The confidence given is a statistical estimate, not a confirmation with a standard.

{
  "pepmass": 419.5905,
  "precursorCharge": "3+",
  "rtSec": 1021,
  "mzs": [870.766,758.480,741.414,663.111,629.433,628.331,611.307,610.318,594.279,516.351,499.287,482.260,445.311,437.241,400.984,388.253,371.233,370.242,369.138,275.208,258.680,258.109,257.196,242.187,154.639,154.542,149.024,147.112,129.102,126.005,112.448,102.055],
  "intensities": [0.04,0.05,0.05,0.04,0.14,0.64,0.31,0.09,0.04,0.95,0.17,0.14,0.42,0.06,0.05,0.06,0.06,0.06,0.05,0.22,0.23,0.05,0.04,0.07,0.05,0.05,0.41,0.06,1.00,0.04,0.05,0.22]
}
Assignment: KLEQEIAGLKK
How sure: 99%
Modifications: none | Elemental formula: C56H101N15O17 | Calculated monoisotopic mass: 1255.7500 Da | Mass error: -0.3 ppm | Share of listed intensity explained: 84% | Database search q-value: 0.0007 | Taxon: Periplaneta americana | Measured neutral mass: 1255.750 Da | Residues whose order the peaks leave open: K1-L2, G8-L9
Annotated peaks:
ion	m/z
y1	147.112
y2	275.208
y4	445.311
y5	516.351
y5++	258.680
y6	629.433
y7	758.480
b2	242.187
b3	371.233
b4	499.287
b5	628.331
b6	741.414
y1-H2O	129.102
y2-H2O	257.196
b4-NH3	482.260
b5-H2O	610.318
b5-NH3	611.307
EQ internal	258.109
AGLK internal	370.242
Imm-E	102.055

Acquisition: The sample was prepared from Periplaneta americana. Recorded for this sample: material: brain tissue; treatment: commercial pesticide (Laxman Rekha). The protein sample was treated with trypsin for digestion. Measured on Q Exactive (HCD).